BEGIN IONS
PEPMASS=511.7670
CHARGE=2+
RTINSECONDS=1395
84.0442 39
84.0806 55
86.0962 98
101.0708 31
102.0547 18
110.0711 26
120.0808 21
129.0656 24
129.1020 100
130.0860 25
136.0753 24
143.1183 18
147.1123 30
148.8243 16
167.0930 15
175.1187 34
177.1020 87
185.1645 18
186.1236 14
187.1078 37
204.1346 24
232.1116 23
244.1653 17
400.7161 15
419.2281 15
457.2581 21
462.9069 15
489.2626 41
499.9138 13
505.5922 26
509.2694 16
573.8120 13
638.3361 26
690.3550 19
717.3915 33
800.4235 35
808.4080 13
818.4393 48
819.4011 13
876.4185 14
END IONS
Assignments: imm E-H2O = 84.0442; imm K-NH3 = 84.0806; imm L/I = 86.0962; imm E = 102.0547; imm F = 120.0808; y1-H2O = 129.1020; y1-NH3 = 130.0860; y1 = 147.1123; a1 = 177.1020; y2-H2O = 186.1236; y2-NH3 = 187.1078; y2 = 204.1346; y7-H2O++ = 400.7161; b3 = 419.2281; b5 = 690.3550; y6 = 717.3915; y7-H2O = 800.4235; y7 = 818.4393; b6 = 819.4011; b7 = 876.4185
Match: (+57.02)-FTLRDEGK [85%] or other [15%]
PTMs: carbamidomethylation on the N-terminus | Precursor mass error: +0.2 ppm | Intensity explained: 63% | Backbone bonds with an ion: 6 of 7 | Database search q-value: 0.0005 | Order not fixed by the main ion series: R4-D5

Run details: Taxonomy: Mus musculus. Recorded for this sample: material: keratinocytes; genotype: Cre-inducible TurboID-MAP3K1 transgenic. Protease: trypsin. Acquisition details: instrument Orbitrap Eclipse, fragmentation HCD.